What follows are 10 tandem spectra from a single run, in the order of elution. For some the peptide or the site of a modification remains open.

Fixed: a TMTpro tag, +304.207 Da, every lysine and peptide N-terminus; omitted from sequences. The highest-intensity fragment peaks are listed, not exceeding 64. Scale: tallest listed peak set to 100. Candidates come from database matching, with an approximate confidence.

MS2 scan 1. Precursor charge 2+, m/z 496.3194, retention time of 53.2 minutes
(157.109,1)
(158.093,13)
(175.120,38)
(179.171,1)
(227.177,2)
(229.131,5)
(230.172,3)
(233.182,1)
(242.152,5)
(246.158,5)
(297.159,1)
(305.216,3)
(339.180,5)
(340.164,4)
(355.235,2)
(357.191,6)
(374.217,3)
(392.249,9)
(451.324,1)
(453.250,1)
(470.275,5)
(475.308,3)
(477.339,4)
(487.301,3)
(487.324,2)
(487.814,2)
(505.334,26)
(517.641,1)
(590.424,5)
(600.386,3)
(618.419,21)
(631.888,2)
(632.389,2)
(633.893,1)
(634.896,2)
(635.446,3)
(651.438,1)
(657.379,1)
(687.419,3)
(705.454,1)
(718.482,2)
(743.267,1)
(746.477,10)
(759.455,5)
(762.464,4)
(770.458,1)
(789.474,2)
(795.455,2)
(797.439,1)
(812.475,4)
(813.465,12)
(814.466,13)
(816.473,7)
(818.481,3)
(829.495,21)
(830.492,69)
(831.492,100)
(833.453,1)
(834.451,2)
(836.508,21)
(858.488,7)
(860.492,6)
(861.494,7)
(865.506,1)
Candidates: {"SLIGAAR": "35%", "SLLGAAR": "35%", "something unlisted": "30%"}
Identified fragments, taking the likeliest candidate: y1 (175.120); b2 (505.334); b3 (618.419); y1-NH3 (158.093); b5 (746.477); b1 (392.249); y4-NH3 (357.191); internal IGA (242.152); y2-NH3 (229.131); y2 (246.158); y5-NH3 (470.275); a3 (590.424); a2 (477.339); cleaved tag (305.216); y4 (374.217); y5 (487.301); y6 (600.386); internal LIGA (355.235); a5 (718.482); b2-H2O (487.324); y1-H2O (157.109)

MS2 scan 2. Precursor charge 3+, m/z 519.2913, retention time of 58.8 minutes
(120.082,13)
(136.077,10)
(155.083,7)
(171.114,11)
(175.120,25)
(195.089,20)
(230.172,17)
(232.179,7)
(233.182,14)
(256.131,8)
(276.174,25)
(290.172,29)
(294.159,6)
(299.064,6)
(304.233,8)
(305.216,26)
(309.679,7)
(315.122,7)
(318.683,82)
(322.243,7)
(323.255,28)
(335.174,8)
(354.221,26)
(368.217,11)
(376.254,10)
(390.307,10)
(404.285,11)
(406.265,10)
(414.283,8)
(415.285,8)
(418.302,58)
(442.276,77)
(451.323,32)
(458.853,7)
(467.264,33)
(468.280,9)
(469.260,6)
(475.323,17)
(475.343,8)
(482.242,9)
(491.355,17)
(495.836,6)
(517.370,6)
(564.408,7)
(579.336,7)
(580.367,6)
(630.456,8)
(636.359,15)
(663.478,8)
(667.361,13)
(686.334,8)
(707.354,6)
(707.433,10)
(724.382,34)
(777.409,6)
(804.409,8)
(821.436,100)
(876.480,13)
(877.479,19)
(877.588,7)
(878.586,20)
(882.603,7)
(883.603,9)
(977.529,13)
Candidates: {"HHGVPGPTFFR": "95%"}
Identified fragments: y7 (821.436); b3^2 (318.683); b1 (442.276); y6 (724.382); b2^2 (290.172); cleaved tag (305.216); y1 (175.120); internal HG (195.089); b3 (636.359); y9 (977.529); immonium F (120.082); y5 (667.361); b4^2 (368.217); internal GPT (256.131); a1 (414.283); y7-NH3 (804.409); b3-H2O^2 (309.679); internal PG (155.083); b2 (579.336); internal HGV (294.159); y3 (469.260); y6-NH3 (707.354)

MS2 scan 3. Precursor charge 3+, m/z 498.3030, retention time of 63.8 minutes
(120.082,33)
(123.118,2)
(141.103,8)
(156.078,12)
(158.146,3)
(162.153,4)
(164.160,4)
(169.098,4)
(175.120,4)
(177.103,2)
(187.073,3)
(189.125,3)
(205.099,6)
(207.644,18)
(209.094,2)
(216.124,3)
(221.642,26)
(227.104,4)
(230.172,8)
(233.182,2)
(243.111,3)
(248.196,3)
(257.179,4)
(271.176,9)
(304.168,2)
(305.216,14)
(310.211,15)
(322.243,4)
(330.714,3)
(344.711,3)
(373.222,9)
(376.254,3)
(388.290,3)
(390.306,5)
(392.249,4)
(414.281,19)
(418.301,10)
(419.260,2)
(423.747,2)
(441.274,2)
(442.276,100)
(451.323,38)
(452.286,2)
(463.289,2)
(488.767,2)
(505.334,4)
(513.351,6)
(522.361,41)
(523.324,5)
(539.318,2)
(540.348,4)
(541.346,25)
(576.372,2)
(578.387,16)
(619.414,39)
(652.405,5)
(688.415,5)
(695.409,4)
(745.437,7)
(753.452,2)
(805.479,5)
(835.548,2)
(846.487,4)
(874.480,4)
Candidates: {"RFHEPAK": "40%", "HVFGQPAK with an M+1 precursor": "20%", "something unlisted": "40%"}
Identified fragments, taking the likeliest candidate: y2 (522.361); y3 (619.414); y1 (451.323); immonium F (120.082); y3^2 (310.211); cleaved tag (305.216); y2-NH3 (505.334)

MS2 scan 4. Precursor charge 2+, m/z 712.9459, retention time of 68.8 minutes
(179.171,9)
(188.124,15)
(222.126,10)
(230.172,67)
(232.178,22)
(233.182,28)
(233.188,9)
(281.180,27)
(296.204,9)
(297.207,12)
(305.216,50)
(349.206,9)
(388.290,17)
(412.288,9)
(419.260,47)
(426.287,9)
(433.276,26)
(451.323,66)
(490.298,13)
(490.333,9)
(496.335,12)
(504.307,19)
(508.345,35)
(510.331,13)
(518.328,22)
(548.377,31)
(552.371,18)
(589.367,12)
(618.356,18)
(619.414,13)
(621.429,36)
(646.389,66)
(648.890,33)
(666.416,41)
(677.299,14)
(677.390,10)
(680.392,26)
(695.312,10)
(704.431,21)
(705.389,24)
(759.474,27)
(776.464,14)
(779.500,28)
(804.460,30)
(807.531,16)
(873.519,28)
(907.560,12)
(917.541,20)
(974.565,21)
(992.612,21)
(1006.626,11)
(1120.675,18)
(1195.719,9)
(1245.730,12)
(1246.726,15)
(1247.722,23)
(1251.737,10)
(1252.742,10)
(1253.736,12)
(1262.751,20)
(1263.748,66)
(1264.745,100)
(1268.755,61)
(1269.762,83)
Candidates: {"QGQSVLGK": "90%"}
Identified fragments: y1 (451.323); cleaved tag (305.216); y3 (621.429); y2 (508.345); b5 (804.460); b1 (433.276); b4 (705.389); p-NH3^2 (704.431); y7 (992.612); b7 (974.565); b6 (917.541); b3 (618.356); y5 (807.531); a5 (776.464); b2 (490.298); a4 (677.390); y2-H2O (490.333)

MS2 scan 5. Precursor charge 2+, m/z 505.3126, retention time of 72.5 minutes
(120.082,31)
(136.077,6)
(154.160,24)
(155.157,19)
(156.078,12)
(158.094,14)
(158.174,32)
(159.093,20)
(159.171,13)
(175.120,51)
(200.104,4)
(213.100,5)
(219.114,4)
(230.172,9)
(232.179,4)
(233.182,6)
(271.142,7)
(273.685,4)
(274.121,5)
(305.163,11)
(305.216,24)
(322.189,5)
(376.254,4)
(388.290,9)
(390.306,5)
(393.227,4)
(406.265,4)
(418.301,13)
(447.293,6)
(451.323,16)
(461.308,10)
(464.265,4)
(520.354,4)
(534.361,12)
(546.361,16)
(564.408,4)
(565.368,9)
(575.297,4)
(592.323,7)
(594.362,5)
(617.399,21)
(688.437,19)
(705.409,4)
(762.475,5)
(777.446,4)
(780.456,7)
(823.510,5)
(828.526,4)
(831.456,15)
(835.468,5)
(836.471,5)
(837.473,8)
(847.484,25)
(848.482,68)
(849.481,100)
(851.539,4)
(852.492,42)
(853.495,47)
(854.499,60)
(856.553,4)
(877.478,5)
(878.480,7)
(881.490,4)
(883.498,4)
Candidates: {"LGAAAFR": "35%", "GLAAAFR": "20%", "something unlisted": "45%"}
Identified fragments, taking the likeliest candidate: y1 (175.120); immonium F (120.082); cleaved tag (305.216); b4 (617.399); b5 (688.437); b3 (546.361); y1-NH3 (158.094); b1 (418.301); y2-NH3 (305.163); y6 (592.323); internal GAAA (271.142); y2 (322.189); a1 (390.306); y6-NH3 (575.297); y3 (393.227); internal GAA (200.104); y4 (464.265)

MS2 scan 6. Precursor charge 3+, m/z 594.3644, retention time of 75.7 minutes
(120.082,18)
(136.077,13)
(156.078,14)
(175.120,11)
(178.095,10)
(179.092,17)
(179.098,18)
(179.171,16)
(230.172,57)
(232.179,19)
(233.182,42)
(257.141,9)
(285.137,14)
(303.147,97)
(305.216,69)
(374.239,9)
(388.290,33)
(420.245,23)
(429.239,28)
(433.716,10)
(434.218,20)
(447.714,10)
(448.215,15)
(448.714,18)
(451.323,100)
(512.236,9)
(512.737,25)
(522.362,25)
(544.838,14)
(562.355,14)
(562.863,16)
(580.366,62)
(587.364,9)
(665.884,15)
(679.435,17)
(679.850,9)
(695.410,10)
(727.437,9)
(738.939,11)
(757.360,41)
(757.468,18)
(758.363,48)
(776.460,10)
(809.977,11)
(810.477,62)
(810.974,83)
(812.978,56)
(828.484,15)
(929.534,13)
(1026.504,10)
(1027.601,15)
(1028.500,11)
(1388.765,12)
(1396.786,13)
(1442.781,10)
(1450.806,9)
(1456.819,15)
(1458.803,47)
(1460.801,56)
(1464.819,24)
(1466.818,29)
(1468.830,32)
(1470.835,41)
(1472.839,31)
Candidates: {"DKTTFEK": "98%"}
Identified fragments: y1 (451.323); cleaved tag (305.216); y4-H2O (810.477); y2 (580.366); b1 (420.245); immonium F (120.082); b6^2 (665.884); y4 (828.484); y2-H2O (562.355); y5 (929.534); y3 (727.437)

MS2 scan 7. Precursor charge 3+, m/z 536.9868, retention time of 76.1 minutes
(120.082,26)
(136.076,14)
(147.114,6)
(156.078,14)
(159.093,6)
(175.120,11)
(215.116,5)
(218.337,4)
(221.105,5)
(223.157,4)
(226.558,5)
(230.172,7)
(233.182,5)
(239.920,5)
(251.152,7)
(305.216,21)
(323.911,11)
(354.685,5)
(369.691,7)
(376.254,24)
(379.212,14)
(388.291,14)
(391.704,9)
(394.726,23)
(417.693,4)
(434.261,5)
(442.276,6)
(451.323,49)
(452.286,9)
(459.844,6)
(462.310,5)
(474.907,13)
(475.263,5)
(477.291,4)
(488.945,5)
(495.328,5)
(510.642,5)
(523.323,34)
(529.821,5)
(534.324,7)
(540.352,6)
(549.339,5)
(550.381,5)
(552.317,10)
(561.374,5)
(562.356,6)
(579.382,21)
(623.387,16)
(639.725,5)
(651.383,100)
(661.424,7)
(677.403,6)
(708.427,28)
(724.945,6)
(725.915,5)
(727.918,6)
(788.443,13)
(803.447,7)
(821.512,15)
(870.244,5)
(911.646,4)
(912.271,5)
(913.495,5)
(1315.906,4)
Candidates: {"AFQHLEQK": "98%"}
Identified fragments: b3 (651.383); y1 (451.323); b2 (523.323); y3 (708.427); immonium F (120.082); b1 (376.254); b4^2 (394.726); y2 (579.382); cleaved tag (305.216); a3 (623.387); y4 (821.512); internal QHL (379.212); b4 (788.443); internal HL (251.152); y2-NH3 (562.356); a2 (495.328); y2-H2O (561.374); internal HL-CO (223.157)

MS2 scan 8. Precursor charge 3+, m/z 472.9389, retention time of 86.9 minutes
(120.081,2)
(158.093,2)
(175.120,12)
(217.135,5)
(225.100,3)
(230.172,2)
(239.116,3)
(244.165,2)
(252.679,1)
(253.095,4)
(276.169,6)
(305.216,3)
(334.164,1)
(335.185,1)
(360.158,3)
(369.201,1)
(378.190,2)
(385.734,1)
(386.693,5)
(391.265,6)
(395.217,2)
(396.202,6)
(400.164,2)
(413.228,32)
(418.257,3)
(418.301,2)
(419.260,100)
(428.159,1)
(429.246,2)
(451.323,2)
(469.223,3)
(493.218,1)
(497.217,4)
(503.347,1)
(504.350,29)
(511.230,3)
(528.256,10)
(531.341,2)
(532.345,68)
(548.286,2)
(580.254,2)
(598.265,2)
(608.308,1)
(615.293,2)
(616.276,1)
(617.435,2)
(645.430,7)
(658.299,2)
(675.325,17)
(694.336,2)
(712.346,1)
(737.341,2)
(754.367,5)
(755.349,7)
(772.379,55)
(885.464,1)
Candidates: {"NILPFDHTR": "99%"}
Identified fragments: b1 (419.260); b2 (532.345); y6 (772.379); y3 (413.228); a2 (504.350); y5 (675.325); y1 (175.120); y4 (528.256); b3 (645.430); y6-NH3 (755.349); a1 (391.265); y2 (276.169); y3-NH3 (396.202); y6^2 (386.693); y6-H2O (754.367); internal DH (253.095); internal PFDH (497.217); y4-NH3 (511.230); cleaved tag (305.216); internal PFD (360.158); internal HT (239.116); internal DH-CO (225.100); internal PFDHT (598.265); y3-H2O (395.217); a3 (617.435); immonium F (120.081); y5-NH3 (658.299); internal FDH (400.164); y1-NH3 (158.093); y7 (885.464)

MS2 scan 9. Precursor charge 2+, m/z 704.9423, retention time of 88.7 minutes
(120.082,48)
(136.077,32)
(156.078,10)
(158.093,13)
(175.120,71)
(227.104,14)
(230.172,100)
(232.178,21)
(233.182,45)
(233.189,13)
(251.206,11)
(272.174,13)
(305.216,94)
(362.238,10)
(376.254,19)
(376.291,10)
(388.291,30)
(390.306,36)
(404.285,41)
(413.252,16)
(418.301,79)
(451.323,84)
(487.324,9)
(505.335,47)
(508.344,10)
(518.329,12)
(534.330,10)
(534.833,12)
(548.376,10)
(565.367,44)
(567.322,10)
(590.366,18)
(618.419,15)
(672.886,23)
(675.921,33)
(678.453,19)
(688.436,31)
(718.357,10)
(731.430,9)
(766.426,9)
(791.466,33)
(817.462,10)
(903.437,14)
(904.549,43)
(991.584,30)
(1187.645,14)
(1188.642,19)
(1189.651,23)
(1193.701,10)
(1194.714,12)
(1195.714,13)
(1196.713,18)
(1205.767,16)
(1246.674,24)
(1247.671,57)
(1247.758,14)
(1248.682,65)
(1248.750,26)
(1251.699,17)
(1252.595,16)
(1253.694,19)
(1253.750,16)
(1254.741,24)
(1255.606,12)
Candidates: {"ISIPENK": "55%", "something unlisted": "45%"}
Identified fragments: cleaved tag (305.216); y1 (451.323); b1 (418.301); b2 (505.335); y2 (565.367); y5 (904.549); a1 (390.306); y4 (791.466); y6 (991.584); b3 (618.419); b2-H2O (487.324)

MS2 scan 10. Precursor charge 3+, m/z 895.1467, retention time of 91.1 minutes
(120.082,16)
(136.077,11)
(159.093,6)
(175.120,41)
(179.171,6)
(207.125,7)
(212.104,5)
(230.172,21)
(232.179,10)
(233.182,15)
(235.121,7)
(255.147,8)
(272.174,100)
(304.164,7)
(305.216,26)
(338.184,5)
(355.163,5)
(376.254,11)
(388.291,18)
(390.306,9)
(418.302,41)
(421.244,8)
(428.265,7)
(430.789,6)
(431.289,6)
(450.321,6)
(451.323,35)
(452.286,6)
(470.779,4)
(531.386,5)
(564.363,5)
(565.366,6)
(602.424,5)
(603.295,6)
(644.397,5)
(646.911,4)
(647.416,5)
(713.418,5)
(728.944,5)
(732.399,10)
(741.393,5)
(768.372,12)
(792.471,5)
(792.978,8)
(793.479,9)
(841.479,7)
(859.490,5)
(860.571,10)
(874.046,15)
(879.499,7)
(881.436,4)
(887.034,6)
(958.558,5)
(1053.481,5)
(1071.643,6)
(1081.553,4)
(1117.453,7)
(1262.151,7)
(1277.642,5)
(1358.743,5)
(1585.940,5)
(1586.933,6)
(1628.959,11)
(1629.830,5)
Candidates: {"FQGEDTVMIASKPYAFDR": "80%", "something unlisted": "20%"}
Identified fragments: y1 (175.120); cleaved tag (305.216); immonium F (120.082); y6 (768.372); immonium Y (136.077); b1 (452.286); y9 (1358.743); b5 (881.436); b7 (1081.553)

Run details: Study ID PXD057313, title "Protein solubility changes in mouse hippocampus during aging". Sample species: Mus musculus. The protease used was trypsin. Spectra were recorded on Orbitrap Exploris 480 using HCD fragmentation.